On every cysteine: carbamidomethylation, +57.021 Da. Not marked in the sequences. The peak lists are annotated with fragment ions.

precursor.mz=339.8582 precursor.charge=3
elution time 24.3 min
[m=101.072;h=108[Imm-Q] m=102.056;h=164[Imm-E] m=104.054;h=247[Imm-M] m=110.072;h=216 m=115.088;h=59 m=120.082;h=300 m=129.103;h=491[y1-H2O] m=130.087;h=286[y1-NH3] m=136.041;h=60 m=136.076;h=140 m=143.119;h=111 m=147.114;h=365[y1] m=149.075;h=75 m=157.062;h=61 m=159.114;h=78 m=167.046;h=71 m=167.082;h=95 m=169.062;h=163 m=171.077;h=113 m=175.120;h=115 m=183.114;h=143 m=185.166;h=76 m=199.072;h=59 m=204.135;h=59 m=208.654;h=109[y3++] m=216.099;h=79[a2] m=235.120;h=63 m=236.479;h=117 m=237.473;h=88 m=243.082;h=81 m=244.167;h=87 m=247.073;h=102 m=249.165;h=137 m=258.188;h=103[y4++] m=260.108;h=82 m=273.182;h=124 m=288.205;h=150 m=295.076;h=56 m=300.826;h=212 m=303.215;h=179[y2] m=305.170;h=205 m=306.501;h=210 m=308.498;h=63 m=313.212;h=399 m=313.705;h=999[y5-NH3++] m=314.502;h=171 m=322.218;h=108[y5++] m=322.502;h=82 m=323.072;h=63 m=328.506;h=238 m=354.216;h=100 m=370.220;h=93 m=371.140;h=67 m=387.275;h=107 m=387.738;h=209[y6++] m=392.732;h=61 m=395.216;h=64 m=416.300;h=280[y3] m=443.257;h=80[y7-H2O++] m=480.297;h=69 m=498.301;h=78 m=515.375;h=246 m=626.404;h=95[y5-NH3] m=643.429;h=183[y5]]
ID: NEMQVLRK
Estimated confidence: 99%
PTMs: none
Molecular formula: C42H76N14O13S
Calculated monoisotopic mass: 1016.5437 Da
Cleavages seen: 6 of 7
Protein match: Serine/threonine-protein kinase A-Raf (ARAF, P10398)
Residues: 353-360
Organism: Homo sapiens
Residues whose order the peaks leave open: N1-E2

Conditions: Taxon: Homo sapiens. Sample details: method: Q Exactive, LC-MS/MS. Peptides were produced with trypsin as the protease. MS/MS fragmentation: HCD.